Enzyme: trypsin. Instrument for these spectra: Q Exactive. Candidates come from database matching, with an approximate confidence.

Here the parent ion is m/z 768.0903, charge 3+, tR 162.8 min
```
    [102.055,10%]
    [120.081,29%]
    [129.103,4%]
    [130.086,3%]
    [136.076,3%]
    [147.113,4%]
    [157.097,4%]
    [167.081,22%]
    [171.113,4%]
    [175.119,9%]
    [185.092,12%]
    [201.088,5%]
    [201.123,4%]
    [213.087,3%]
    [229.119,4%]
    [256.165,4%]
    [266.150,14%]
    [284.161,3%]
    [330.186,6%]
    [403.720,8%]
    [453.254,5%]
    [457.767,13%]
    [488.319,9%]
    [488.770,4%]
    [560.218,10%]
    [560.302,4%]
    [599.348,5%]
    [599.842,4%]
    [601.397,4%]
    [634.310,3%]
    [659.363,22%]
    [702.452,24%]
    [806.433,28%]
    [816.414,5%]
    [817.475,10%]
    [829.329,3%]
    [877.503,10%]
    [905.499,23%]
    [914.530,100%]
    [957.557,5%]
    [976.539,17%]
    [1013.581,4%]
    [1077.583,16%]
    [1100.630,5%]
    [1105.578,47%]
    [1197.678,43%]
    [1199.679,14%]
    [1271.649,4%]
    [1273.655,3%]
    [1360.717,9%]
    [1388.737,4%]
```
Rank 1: RFQQVFVAEPSVPDTISILR 0.99
Precursor mass error: +0.4 ppm | Explained intensity: 87% | Cleavages seen: 14 of 19 | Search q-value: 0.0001 | Measured neutral mass: 2301.249 Da | Order taken from the database: R1-Q4, S17-L19
Fragment assignments: Imm-E at 102.06; Imm-F at 120.08; internal PS-CO at 157.10; internal PS-H2O at 167.08; internal VA at 171.11; y1 at 175.12; internal PS at 185.09; internal AE at 201.09; internal IS at 201.12; internal PD at 213.09; internal PSV-H2O at 266.15; internal PSV at 284.16; b5++ at 330.19; b6++ at 403.72; b7++ at 453.25; y8++ at 457.77; y4 at 488.32; b8++ at 488.77; b4 at 560.30; y11++ at 599.35; y5 at 601.40; b5 at 659.36; y6 at 702.45; b6 at 806.43; y7 at 817.48; a7 at 877.50; b7 at 905.50; y8 at 914.53; b8 at 976.54; y9 at 1013.58; a9 at 1077.58; y10 at 1100.63; b9 at 1105.58; y11 at 1197.68; b11-H2O at 1271.65; b12 at 1388.74